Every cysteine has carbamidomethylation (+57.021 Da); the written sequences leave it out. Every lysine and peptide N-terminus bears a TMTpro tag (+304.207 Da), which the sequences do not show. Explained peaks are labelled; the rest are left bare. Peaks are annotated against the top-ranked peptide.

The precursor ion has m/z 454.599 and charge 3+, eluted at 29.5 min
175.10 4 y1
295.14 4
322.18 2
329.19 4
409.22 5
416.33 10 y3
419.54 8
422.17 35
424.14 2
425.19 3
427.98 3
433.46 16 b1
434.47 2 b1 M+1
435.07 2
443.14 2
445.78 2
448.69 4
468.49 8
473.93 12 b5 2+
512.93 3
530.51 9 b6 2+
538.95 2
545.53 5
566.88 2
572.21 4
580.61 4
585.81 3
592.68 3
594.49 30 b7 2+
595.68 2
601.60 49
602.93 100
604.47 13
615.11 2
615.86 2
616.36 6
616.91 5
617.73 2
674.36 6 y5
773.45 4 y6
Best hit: QRVEELQR 70%; QRVEEQLR 25%
More than one sequence is compatible with the scan.
Measured neutral mass: 1360.775 Da

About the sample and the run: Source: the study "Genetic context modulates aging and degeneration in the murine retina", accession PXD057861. This one is from Mus musculus. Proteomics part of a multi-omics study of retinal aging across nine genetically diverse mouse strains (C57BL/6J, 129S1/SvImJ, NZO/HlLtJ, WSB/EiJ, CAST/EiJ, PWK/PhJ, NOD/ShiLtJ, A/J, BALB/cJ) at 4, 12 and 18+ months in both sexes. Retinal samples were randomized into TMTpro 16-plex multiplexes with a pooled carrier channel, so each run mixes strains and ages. Conditions of this sample: material: retina; mixed conditions: nine mouse strains at 4, 12 and 18 months, both sexes, plus pooled carrier channel. The sample was digested using trypsin. Note that the data were acquired on Orbitrap Eclipse with CID fragmentation. The fragment scans are low resolution (about ±0.5 m/z).